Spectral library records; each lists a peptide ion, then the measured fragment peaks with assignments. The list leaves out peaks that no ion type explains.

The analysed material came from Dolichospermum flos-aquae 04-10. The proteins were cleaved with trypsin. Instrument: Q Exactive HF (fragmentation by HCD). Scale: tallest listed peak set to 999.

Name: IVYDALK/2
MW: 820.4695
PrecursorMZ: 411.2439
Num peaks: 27
129.103 240 y1-H2O
130.087 156 y1-NH3
136.076 289 imm. Y
147.113 381 y1
157.134 57 internal-AL-CO
185.129 41 internal-AL
185.166 999 a2
187.072 33 internal-DA
213.161 196 b2
235.145 69 internal-VY-CO
242.187 58 y2-H2O
251.104 45 internal-YD-CO
260.198 295 y2
263.140 55 internal-VY
279.099 561 internal-YD
300.157 61 internal-DAL
331.235 300 y3
350.136 779 internal-YDA
378.168 176 internal-VYD
446.263 158 y4
449.205 114 internal-VYDA
463.220 63 internal-YDAL
534.295 30 a5
562.292 25 b5
591.318 32 y5-H2O
609.327 564 y5
708.395 296 y6
Confidence: almost certain, 99%

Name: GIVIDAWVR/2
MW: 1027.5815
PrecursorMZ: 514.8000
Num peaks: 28
143.119 999 a2
158.093 31 y1-NH3
159.092 148 imm. W
171.114 540 b2
175.120 209 y1
185.166 275 internal-IV-CO
201.124 19 internal-ID-CO
213.161 63 internal-IV
229.119 24 internal-ID
257.162 96 y2-NH3
258.125 37 internal-AW
258.162 19 internal-WV-CO
270.182 196 b3
274.189 54 y2
286.156 24 internal-WV
300.157 44 internal-IDA
328.188 31 internal-VID
373.153 76 internal-DAW
399.226 23 internal-VIDA
443.241 36 y3-NH3
460.269 75 y3
472.222 25 internal-DAWV
486.237 27 internal-IDAW
531.306 609 y4
629.308 33 y5-NH3
646.333 827 y5
759.418 687 y6
858.487 479 y7
Confidence: almost certain, 99%